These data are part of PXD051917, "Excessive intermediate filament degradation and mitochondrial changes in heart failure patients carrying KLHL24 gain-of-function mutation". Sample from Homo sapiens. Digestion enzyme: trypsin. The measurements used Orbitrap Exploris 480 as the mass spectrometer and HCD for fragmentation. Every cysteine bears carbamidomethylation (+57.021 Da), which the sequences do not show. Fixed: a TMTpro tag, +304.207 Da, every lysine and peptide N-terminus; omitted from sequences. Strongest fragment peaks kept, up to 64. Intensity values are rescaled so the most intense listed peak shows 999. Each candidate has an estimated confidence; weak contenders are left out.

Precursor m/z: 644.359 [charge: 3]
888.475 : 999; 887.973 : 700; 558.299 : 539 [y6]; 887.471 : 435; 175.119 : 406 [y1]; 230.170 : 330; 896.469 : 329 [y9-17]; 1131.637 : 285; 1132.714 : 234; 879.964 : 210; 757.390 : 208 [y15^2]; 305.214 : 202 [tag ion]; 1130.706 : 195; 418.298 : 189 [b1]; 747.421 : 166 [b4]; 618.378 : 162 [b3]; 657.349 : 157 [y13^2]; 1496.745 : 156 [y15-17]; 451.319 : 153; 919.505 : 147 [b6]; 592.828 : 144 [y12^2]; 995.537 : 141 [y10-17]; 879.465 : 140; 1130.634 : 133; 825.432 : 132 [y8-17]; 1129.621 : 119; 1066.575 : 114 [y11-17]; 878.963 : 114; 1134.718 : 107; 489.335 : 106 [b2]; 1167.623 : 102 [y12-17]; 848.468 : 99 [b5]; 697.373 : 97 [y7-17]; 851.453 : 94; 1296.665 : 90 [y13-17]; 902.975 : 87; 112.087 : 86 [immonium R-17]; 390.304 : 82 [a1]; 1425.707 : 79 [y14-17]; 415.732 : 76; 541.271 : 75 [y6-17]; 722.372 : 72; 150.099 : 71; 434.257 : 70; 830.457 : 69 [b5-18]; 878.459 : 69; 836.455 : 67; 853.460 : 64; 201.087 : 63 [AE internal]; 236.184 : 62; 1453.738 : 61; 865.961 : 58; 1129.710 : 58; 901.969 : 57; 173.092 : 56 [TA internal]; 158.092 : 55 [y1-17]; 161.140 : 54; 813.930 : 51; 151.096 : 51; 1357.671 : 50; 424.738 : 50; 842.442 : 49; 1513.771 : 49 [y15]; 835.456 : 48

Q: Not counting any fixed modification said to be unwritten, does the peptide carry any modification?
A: The answer is no.

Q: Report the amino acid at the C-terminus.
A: Arginine, written R.

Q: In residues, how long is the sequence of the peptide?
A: Residue count: 16.

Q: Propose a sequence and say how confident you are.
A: IAEETAVAQRPGGATR
Assignment confidence: 99%

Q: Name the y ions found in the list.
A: y1, y6, y12, y13 and y15.

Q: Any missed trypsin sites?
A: No, none.

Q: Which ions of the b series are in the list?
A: b1, b2, b3, b4, b5 and b6.

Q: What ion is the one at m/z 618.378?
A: Assignment for m/z 618.378: b3, i.e. the first 3 residues (IAE), charge 1+.